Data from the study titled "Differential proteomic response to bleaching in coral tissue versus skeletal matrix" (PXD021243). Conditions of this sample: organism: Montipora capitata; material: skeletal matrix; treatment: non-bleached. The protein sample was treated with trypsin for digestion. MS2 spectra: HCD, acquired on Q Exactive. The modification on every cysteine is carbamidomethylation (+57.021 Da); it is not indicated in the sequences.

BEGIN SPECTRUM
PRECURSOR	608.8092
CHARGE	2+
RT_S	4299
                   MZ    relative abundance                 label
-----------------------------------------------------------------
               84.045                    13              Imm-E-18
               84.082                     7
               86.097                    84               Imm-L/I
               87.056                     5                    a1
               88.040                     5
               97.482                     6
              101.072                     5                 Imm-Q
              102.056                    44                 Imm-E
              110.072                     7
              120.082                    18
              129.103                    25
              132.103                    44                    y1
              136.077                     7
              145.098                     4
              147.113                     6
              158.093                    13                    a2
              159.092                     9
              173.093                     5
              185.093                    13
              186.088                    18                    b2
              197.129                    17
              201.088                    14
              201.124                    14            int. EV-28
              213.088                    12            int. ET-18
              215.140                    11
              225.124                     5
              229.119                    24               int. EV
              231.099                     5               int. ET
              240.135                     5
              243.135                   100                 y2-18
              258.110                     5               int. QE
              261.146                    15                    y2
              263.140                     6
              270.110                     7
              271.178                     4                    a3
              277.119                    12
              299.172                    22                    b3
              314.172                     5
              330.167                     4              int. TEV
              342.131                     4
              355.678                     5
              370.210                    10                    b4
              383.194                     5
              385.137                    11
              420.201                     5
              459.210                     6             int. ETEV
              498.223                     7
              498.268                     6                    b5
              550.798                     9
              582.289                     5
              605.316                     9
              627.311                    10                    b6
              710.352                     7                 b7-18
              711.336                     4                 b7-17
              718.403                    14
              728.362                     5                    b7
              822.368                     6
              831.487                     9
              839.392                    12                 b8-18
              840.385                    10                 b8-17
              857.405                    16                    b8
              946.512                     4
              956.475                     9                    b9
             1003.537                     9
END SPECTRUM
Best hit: NALAQETEVEL, probability 99%
Formula: C51H85N13O21 | Theoretical neutral mass: 1215.5983 Da | Error: +4.6 ppm | Share of listed intensity explained: 64%